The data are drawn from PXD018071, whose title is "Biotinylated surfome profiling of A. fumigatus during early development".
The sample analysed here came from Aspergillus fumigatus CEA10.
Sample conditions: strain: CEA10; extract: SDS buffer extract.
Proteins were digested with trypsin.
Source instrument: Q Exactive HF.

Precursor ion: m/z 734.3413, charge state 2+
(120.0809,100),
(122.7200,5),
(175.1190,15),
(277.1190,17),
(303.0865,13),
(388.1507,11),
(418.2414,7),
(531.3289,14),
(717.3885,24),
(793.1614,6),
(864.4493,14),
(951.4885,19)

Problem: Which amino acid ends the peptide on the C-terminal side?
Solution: R = arginine.

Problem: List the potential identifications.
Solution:
  (-17.03)-QEFESFGELSGVR (confidence 0.99)

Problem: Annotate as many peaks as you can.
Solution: y1 = 175.1190, y4 = 418.2414, y5 = 531.3289, y7 = 717.3885, y8 = 864.4493, y9 = 951.4885, b3 = 388.1507, internal EF = 277.1190, imm F = 120.0809

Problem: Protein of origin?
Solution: RRM domain-containing protein (KXV57_002682, A0A9P8NPC4), residues 320 to 332.

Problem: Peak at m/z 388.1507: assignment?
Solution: The annotation at m/z 388.1507 is b3, which stands for the first 3 residues (QEF), charge 1+.